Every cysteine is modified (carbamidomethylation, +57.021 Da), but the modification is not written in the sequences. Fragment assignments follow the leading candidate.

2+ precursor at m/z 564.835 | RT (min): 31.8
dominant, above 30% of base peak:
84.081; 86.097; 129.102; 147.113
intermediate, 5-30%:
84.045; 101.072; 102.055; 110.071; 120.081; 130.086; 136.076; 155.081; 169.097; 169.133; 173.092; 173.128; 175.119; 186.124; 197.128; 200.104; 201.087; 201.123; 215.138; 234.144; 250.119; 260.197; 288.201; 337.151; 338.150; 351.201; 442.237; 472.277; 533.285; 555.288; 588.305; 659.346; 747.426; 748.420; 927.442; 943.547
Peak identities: 147.113 -> y1 +K, 260.197 -> y2 +L, 747.426 -> y7, 943.547 -> y9 +PV, 472.277 -> y9²⁺, 186.124 -> b2 +GK, 129.102 -> y1-H2O, 130.086 -> y1-NH3, 169.097 -> b2-NH3, 84.081 -> imm(K-NH3), 86.097 -> imm(L/I)
Best candidate: GKPVTLTGDLK [0.99]
Formula: C50H89N13O16 | Calculated mass: 1127.6550 Da | Backbone bonds with an ion: 4 of 10 | Protein match: Crystallin beta-gamma domain containing 2 (Crybg2, A0A2I3BQG2) | Protein's organism: Mus musculus | Residues the ladder does not order: G1-K2, P3-V4, T5-D9

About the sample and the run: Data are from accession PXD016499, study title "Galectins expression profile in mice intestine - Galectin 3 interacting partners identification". Origin (species): Mus musculus. Conditions of this sample: strain: C57BL/6; material: jejunum enterocytes. Digestion protease: trypsin. Frag. method: HCD.